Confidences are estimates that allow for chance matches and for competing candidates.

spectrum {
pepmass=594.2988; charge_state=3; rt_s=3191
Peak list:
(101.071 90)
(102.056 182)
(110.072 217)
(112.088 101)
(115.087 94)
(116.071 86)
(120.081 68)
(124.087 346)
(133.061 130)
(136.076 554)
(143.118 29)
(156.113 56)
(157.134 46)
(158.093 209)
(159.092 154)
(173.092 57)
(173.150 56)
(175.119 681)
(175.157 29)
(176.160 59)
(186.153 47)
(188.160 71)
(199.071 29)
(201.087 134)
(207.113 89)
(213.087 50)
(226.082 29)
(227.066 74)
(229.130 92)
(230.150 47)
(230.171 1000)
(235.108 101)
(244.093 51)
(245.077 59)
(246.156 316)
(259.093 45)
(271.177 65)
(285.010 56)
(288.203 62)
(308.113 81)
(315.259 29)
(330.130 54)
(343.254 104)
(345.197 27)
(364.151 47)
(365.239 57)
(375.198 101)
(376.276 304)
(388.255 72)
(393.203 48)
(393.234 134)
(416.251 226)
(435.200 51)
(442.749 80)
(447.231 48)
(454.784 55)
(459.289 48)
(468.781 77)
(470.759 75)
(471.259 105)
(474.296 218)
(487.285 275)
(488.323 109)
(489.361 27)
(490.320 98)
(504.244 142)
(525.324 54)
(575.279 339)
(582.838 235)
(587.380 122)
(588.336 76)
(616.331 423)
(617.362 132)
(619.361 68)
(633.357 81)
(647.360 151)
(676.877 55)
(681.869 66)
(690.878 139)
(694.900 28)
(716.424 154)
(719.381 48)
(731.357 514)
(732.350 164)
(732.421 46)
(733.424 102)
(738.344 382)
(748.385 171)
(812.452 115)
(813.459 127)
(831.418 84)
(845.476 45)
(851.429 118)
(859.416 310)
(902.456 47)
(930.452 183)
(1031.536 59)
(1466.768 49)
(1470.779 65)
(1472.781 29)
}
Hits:
* (+229.16)-WAEDQALYAEEAR [very strong, 99%]
Precursor error: +6.5 ppm | Share of listed intensity explained: 52% | Backbone bonds with an ion: 12 of 12 | Source protein: Synemin (Synm, Q70IV5) | Protein positions: 53-65 | Protein's organism: Mus musculus | Precursor neutral mass: 1779.875 Da
Peak annotations:
230.171: intact tag
175.119: y1
136.076: imm. Y
731.357: b4
616.331: b3
738.344: y6
575.279: y5
246.156: y2
859.416: b5
487.285: b2
416.251: b1
158.093: y1-NH3
930.452: b6
102.056: imm. E
159.092: imm. W
504.244: y4
851.429: y7
112.088: imm. R-NH3
375.198: y3
229.130: y2-NH3
101.071: imm. Q
831.418: a5
588.336: a3
388.255: a1
330.130: int. AEE
459.289: a2
902.456: a6
364.151: int. YAE
Apparently also in the isolation window: (+229.16)-YK(+229.16)GELDESLLR (3+, m/z 594.35): y2 288.203, y4 488.323, y5 617.362, y7 845.476, y9 1031.536

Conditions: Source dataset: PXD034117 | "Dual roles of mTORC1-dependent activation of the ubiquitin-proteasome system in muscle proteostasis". Sample species: Mus musculus. Experimental condition: material: skeletal muscle. Enzyme: trypsin. Which instrument? Q Exactive HF.